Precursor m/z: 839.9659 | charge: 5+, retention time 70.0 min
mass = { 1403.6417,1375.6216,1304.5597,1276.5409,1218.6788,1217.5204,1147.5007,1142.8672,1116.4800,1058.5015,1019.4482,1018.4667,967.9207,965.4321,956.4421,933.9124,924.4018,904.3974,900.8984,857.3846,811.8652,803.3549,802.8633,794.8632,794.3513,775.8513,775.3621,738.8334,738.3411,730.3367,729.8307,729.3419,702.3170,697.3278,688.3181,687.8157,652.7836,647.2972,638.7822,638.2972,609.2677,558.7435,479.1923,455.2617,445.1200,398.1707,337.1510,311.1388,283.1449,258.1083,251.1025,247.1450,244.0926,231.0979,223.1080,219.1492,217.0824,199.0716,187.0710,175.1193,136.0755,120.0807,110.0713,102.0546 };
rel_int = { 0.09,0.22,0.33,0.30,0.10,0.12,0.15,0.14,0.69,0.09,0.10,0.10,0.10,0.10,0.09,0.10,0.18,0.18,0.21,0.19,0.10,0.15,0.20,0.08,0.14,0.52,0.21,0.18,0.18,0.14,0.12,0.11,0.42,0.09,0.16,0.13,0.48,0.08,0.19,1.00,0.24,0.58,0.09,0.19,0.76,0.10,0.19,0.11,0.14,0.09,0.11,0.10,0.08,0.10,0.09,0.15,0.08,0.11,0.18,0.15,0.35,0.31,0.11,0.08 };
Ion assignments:
102.0546 imm E
110.0713 imm H
120.0807 imm F
136.0755 imm Y
175.1193 y1
187.0710 int EG
199.0716 int SE-H2O
217.0824 int SE
219.1492 int FV-CO
223.1080 int SY-CO
231.0979 int TE
244.0926 int EN
247.1450 int FV
251.1025 int SY
258.1083 int QE
311.1388 y6-NH3++
337.1510 b3-NH3
398.1707 int SYF
558.7435 y10++
609.2677 y11++
638.2972 y6
638.7822 b11-NH3++
647.2972 b11++
652.7836 y12++
687.8157 b12-H2O++
688.3181 b12-NH3++
702.3170 y13++
738.3411 b13-H2O++
738.8334 b13-NH3++
775.3621 y7
775.8513 y14++
802.8633 b14-H2O++
803.3549 b14-NH3++
811.8652 b14++
857.3846 y15++
900.8984 y16++
904.3974 y8
924.4018 b17-H2O++
967.9207 b18-H2O++
1018.4667 b9-NH3
1116.4800 y10
1147.5007 b10-NH3
1217.5204 y11
1276.5409 b11-NH3
1304.5597 y12
1375.6216 b12-NH3
1403.6417 y13
Rank 1: QPQENTTHVEEVTEAGDSEGEQSYFVSTPDEHPGGHDR
Chance of being right: 90%
Mass error: +0.5 ppm
Explained intensity: 80%
Backbone bonds with an ion: 13 of 37
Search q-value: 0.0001
Residues whose order the peaks leave open: Q1-E11, V12-E14, A15-Q22, P29-D30, P33-D37

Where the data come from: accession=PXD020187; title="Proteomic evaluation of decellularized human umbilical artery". This one is from Homo sapiens. Conditions of this sample: material: umbilical artery; treatment: native (not decellularized). Digestion protease: trypsin. Instrument and fragmentation method: LTQ, HCD.